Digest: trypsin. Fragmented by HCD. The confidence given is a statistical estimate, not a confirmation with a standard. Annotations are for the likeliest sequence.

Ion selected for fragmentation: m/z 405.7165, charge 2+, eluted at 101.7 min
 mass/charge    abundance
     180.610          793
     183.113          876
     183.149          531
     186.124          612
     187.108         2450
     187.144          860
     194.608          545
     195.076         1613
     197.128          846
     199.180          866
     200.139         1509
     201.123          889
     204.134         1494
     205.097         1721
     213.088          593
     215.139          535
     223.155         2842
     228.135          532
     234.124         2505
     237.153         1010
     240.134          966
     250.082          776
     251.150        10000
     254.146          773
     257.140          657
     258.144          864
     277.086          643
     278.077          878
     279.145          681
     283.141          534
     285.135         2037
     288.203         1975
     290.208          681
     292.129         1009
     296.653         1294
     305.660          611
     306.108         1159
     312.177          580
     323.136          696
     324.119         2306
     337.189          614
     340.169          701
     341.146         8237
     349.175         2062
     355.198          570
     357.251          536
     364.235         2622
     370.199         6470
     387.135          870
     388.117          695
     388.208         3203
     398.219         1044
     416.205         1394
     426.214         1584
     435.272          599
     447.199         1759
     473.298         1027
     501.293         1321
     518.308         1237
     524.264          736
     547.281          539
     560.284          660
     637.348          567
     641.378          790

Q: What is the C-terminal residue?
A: S, that is, serine.

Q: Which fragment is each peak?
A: 447.199 is y_4, 560.284 is y_5, 349.175 is y_6++, 251.150 is b_2, 364.235 is b_3, 501.293 is b_4, 292.129 is y_3-H2O, 340.169 is y_6-H2O++, 223.155 is a_2, 473.298 is a_4, 388.208 is internal HLH, 398.219 is internal LHF

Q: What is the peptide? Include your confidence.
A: IHLHFGS (prob. 90%)

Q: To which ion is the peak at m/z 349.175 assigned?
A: mz=349.175; ion=y_6++; description=the last 6 residues (HLHFGS), charge 2+